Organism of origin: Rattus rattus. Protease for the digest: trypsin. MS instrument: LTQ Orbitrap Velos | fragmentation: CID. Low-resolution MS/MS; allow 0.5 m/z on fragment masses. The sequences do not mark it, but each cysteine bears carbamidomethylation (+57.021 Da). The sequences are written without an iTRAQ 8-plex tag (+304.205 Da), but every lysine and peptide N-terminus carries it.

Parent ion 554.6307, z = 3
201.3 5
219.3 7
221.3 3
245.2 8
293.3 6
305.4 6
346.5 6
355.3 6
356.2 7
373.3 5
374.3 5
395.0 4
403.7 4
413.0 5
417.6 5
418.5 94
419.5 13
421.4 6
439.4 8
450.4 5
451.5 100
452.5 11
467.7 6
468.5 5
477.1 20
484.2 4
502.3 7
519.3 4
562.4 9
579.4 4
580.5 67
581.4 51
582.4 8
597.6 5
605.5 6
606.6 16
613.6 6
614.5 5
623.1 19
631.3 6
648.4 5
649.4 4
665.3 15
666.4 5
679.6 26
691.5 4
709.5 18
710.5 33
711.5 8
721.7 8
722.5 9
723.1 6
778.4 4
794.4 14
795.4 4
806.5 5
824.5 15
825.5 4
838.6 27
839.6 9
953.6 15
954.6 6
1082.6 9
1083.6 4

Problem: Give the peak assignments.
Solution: y1 at 451.5, y2 at 580.5, y3 at 709.5, y4 at 824.5, y4(2+) at 413.0, y5(2+) at 477.1, y7(2+) at 623.1, b1 at 418.5, b3 at 710.5, b4 at 838.6, b5 at 953.6, b6 at 1082.6, b7(2+) at 606.6, y2-H2O at 562.4, y3-H2O at 691.5, y4-H2O at 806.5, b1 M+1 at 419.5, y1 M+1 at 452.5, b3 M+1 at 711.5, y4 M+1 at 825.5, b4 M+1 at 839.6, b5 M+1 at 954.6, b6 M+1 at 1083.6

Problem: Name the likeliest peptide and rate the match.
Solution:
* IYEQDEEK	99%